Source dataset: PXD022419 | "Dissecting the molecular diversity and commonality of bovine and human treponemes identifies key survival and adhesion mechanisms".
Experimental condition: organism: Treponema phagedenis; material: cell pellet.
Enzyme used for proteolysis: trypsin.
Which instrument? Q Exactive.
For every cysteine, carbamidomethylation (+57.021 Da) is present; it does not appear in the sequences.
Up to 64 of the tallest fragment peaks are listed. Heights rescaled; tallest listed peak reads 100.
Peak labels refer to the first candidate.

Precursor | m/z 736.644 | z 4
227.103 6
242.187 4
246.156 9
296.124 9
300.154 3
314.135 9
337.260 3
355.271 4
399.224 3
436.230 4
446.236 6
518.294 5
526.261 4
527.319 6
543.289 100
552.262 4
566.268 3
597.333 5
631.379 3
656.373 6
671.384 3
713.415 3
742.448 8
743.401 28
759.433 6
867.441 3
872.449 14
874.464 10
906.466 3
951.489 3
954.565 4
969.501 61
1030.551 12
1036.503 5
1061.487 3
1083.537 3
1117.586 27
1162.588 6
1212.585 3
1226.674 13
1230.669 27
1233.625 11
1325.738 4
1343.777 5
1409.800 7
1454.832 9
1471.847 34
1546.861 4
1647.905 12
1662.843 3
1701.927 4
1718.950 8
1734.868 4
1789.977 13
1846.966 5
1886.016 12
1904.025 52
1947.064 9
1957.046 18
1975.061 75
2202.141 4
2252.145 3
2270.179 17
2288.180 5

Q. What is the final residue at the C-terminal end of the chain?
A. Arginine, R.

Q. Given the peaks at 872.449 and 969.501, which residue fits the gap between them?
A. Gap of 97.052 observed, consistent with residue mass 97.053 for proline (P).

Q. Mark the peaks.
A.
- y(5), 543.289
- b(20), 1975.061
- y(9), 969.501
- b(19), 1904.025
- y(7), 743.401
- b(20)-H2O, 1957.046
- b(23)-H2O, 2270.179
- y(8), 872.449
- b(18), 1789.977
- b(19)-H2O, 1886.016
- b(16), 1647.905
- y(2), 246.156
- a(20), 1947.064
- PES-H2O internal, 296.124
- PES internal, 314.135
- b(17), 1718.950
- b(7), 742.448
- b(14), 1409.800
- b(5), 527.319
- PE internal, 227.103
- y(4), 446.236
- y(6), 656.373
- b(23), 2288.180
- b(18)^3, 597.333
- y(5)-NH3, 526.261
- b(15), 1546.861
- b(17)-NH3, 1701.927
- b(2), 242.187
- IGID internal, 399.224
- y(9)-H2O, 951.489
- VEA internal, 300.154

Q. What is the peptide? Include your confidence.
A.
- KIGIDSKPLSVEAAHTAANAPESIPAEAR (0.98)
Probably mixed in: KLLSGVDQISNAVK, 2+, precursor 736.43. Ions: b(3) 355.271, y(5) 518.294, y(6) 631.379, b(7) 713.415, y(7) 759.433, y(8) 874.464, b(9) 954.565, y(10) 1030.551, y(11) 1117.586, b(12) 1226.674, y(12) 1230.669, b(13) 1325.738